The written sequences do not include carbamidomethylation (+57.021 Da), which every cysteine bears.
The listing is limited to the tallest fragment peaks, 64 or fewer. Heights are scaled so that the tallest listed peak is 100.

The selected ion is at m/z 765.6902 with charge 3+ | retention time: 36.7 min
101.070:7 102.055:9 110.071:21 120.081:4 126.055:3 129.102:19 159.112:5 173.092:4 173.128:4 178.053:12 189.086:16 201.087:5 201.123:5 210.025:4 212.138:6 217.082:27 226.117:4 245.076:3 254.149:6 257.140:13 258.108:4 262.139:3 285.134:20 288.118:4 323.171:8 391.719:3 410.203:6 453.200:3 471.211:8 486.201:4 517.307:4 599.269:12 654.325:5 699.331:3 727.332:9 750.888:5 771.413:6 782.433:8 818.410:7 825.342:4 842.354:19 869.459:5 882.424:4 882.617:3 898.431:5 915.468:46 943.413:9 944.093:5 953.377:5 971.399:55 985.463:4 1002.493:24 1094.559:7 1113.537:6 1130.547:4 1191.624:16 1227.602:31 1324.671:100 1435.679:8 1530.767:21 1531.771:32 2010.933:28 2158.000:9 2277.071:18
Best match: HFWQQDEPPQSPWDRVKD (confident)
Formula: C104H143N29O31 | Precursor error: -0.7 ppm | Share of listed intensity explained: 70% | Cleavages seen: 14 of 17 | Protein: Apolipoprotein A-I (APOA1, P02647) | Species: Homo sapiens | Neutral mass: 2294.049 Da | Stretches of unproven order: W13-D14, R15-V16, K17-D18
Marked peaks:
imm Q 101.070
imm E 102.055
imm H 110.071
imm F 120.081
internal DE-CO 217.082
internal PQ 226.117
internal DE 245.076
a2 257.140
y2 262.139
b2 285.134
internal PPQ 323.171
internal PPQS 410.203
b3-H2O 453.200
b3 471.211
b7^2 486.201
y4 517.307
b4 599.269
y11-NH3^2 654.325
a5 699.331
b5 727.332
internal PWDRVK 782.433
y6 818.410
b6-NH3 825.342
b6 842.354
y7-NH3 898.431
y7 915.468
b7-H2O 953.377
b7 971.399
y8-NH3 985.463
y8 1002.493
y9-NH3 1113.537
y9 1130.547
y10 1227.602
y11 1324.671
y12-H2O 1435.679
y16 2010.933
y17 2158.000

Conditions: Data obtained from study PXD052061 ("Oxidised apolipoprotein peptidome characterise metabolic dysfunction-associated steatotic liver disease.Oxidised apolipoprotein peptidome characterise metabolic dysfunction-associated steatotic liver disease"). Taxonomy: Homo sapiens. Experimental condition: material: serum. Digestion enzyme: none used. Instrument: Q Exactive.